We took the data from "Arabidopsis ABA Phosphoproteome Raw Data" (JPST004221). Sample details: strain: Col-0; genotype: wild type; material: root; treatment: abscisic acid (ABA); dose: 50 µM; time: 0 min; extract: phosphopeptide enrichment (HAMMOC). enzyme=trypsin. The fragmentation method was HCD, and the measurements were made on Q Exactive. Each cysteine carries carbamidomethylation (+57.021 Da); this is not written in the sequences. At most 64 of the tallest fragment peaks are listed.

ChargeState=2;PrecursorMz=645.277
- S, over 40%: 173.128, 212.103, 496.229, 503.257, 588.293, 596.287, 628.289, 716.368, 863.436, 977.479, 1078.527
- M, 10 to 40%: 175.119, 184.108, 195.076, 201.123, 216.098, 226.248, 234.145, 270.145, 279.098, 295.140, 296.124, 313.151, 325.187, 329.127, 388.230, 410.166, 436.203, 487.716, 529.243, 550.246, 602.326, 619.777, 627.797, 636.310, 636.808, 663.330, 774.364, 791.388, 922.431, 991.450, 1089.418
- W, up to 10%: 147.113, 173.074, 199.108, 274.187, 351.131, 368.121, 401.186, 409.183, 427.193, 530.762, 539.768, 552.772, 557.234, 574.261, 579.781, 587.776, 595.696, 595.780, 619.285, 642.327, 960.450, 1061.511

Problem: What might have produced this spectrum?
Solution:
1. SLS[Phospho]MQINSDSK (prob. 99%)

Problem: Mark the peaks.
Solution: 596.287 is precursor-H3PO4++; 173.128 is a2; 496.229 is y9-H3PO4++; 663.330 is y6; 550.246 is y5; 791.388 is y7; 1089.418 is y9; 991.450 is y9-H3PO4; 234.145 is y2; 201.123 is b2; 270.145 is b3-H3PO4; 529.243 is b5-H3PO4; 922.431 is y8; 774.364 is y7-NH3; 436.203 is y4; 642.327 is b6-H3PO4; 368.121 is b3; 401.186 is b4-H3PO4; 147.113 is y1; 552.772 is y10-H3PO4++
Further peaks fit a co-eluting peptide: NPTNFNVDNVR/2 at m/z 645.32, with 175.119 is y1; 212.103 is b2; 274.187 is y2; 313.151 is b3; 388.230 is y3; 427.193 is b4; 503.257 is y4; 574.261 is b5; 602.326 is y5; 716.368 is y6; 863.436 is y7; 977.479 is y8; 1078.527 is y9